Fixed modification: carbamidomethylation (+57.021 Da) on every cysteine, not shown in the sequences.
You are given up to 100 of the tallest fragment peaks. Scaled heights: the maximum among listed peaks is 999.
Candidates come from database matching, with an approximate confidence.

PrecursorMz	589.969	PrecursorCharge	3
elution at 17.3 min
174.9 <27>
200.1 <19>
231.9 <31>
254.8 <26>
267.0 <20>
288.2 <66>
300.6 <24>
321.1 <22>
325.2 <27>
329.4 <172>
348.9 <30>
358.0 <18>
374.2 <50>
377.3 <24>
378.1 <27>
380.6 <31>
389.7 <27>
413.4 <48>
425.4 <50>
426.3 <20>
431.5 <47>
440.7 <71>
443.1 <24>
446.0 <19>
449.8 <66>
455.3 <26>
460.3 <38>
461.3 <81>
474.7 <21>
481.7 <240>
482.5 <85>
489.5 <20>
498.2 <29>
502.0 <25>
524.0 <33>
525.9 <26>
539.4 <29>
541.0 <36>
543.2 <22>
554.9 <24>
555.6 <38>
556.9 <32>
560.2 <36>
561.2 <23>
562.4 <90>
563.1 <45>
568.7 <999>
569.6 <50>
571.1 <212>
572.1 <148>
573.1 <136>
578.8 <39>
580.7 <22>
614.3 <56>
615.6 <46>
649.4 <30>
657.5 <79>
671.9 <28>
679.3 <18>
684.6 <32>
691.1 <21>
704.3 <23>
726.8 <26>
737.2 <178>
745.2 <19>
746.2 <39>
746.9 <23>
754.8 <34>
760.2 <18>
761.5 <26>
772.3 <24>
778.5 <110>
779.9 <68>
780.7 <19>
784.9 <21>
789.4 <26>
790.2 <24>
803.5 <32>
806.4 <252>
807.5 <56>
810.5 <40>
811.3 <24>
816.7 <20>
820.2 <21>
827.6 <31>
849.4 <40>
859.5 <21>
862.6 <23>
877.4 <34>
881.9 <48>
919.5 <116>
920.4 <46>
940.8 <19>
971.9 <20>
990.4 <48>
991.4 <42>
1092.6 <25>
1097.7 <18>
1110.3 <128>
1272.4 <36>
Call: YIREEDLAEM[Oxidation]KNIK (near certain)
Modified residues: oxidation on M10; Chemical formula: C76H126N20O26S; Share of listed intensity explained: 20%; Backbone bonds with an ion: 8 of 13; Protein: V-type ATP synthase alpha chain (atpA, A0A2T5IRF4)
Fragment ions: [(374.2, "y3"), (425.4, "y7++"), (481.7, "y8++"), (539.4, "y9++"), (562.4, "b4"), (649.4, "y5"), (754.8, "b12++"), (778.5, "y6"), (806.4, "b6"), (807.5, "b6 isotope"), (849.4, "y7"), (919.5, "b7"), (920.4, "b7 isotope")]

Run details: Material from Trichococcus patagoniensis was analysed. Cleaved with trypsin. Fragment spectra were generated by CID and measured on LTQ Orbitrap. MS2 resolution: low (0.5 m/z tolerance).